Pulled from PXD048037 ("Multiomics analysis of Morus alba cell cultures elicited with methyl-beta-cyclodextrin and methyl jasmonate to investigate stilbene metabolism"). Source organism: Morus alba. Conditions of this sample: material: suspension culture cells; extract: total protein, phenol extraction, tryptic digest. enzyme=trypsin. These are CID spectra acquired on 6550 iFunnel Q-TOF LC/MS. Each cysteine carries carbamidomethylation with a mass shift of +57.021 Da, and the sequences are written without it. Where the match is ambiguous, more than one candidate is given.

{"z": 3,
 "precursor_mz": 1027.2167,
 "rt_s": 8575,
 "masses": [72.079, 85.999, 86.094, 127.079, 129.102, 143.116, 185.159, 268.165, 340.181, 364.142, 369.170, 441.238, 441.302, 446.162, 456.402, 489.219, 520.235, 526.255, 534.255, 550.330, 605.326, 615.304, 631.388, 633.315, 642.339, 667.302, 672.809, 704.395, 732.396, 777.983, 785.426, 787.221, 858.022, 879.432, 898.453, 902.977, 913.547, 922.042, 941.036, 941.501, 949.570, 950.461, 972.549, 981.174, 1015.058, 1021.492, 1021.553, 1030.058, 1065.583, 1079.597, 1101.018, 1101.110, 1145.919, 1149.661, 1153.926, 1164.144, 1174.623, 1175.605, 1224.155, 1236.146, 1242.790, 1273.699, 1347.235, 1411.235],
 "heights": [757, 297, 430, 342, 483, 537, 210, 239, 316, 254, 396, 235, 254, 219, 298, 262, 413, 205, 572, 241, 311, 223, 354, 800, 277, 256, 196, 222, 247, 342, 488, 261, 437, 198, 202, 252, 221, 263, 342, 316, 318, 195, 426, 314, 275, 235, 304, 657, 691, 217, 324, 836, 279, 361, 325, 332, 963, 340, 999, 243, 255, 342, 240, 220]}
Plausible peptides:
1. GISEFVVM[+15.9949]AADTEPLEILLHLPLLAEDK [very likely, 90%]
Theoretical neutral mass: 3078.6199 Da
Precursor mass error: +2.7 ppm
Matched intensity: 55%
Cleavages seen: 12 of 27
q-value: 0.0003
Order taken from the database: G1-S3, E13-I17, L18-L21, P22-K28
Fragment assignments: y7 785.426, y11^2 631.388, y16^2 922.042, y17^2 +T 972.549, y18^2 +D 1030.058, y19^2 +A 1065.583, y20^2 +A 1101.110, y21^2 +M[+15.9949] 1174.623, y22^2 +V 1224.155, y23^2 +V 1273.699, y24^2 +F 1347.235, y25^3 +E 941.501, b5 534.255, b6 +V 633.315, b7 +V 732.396, b8 +M[+15.9949] 879.432, b9 +A 950.461, b10 +A 1021.492, y1-H2O 129.102, b4-H2O 369.170, b6-H2O 615.304, a2 143.116, a6 605.326, a7 704.395, precursor-NH3^3 1021.553, immonium V 72.079, immonium L/I 86.094